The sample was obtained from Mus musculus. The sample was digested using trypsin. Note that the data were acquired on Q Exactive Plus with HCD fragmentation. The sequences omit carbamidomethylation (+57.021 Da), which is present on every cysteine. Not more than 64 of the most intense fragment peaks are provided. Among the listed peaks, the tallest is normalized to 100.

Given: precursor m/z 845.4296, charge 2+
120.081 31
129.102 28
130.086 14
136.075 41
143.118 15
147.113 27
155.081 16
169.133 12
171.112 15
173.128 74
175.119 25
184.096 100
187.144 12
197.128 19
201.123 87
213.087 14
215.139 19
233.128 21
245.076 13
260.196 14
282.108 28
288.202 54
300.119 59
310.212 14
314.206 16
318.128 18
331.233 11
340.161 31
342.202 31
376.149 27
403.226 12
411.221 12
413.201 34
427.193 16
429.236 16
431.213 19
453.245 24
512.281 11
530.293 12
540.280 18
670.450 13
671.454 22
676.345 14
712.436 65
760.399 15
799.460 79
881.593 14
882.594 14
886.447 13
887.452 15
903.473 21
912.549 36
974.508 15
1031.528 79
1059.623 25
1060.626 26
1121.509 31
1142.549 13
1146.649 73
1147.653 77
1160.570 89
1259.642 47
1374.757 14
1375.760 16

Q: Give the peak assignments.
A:
- y1, 175.119
- y2, 288.202
- b3-H2O, 300.119
- internal-TLV, 314.206
- b3, 318.128
- internal-LVE, 342.202
- y3, 403.226
- b4-H2O, 413.201
- b4, 431.213
- y5, 676.345
- y7-NH3, 886.447
- y7, 903.473
- y8, 974.508
- y9, 1031.528
- y10-H2O, 1142.549
- y10, 1160.570
- y11, 1259.642

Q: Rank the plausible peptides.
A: N(deam)TTLVEGANLCLDLR, probability 0.98

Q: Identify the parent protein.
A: Neuronal membrane glycoprotein M6-a (Gpm6a, P35802), residues 164 to 178.